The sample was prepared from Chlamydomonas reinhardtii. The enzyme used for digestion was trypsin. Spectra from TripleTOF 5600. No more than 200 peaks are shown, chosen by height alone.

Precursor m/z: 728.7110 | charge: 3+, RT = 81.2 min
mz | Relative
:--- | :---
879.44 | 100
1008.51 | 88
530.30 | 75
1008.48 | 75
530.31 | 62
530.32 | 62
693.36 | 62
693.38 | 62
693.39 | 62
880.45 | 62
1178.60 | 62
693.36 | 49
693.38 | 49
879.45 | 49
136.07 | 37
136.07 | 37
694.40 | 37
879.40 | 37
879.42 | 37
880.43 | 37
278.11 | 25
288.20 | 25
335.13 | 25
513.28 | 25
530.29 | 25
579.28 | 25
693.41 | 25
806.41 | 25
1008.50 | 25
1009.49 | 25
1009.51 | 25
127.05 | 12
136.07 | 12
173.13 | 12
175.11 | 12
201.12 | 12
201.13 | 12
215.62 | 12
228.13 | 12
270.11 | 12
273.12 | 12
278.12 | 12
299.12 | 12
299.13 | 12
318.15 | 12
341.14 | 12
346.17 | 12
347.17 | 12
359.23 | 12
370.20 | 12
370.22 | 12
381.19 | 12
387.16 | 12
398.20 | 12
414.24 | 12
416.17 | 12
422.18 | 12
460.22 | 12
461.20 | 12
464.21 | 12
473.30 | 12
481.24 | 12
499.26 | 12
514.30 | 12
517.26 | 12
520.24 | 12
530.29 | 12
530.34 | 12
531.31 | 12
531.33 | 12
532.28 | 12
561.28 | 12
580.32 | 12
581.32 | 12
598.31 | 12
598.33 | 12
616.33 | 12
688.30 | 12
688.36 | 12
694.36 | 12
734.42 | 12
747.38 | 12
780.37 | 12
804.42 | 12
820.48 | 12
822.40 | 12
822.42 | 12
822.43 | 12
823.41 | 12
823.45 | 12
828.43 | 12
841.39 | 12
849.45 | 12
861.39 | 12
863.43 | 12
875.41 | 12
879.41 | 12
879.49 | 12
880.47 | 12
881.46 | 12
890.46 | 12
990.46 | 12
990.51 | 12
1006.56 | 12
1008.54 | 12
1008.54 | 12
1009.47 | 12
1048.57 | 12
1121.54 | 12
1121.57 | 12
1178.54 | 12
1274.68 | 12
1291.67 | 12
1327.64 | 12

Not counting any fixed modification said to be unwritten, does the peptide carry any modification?
No reportable modification.

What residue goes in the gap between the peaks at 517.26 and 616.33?
Gap: 99.07 | Match: valine (V) | Residue mass: 99.07

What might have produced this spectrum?
SLTNTVYNLGLEGEYGNALR (confidence 0.99)

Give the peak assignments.
288.20 (y2), 359.23 (y3), 530.30 (y5), 693.36 (y6), 822.40 (y7), 879.44 (y8), 1008.48 (y9), 1121.57 (y10), 561.28 (y10^2+), 1178.60 (y11), 1291.67 (y12), 517.26 (b5), 616.33 (b6), 513.28 (y5-17), 990.46 (y9-18), 398.20 (b4-18), 499.26 (b5-18), 598.31 (b6-18), 875.41 (b8-18), 136.07 (imm Y), 823.41 (y7 13C)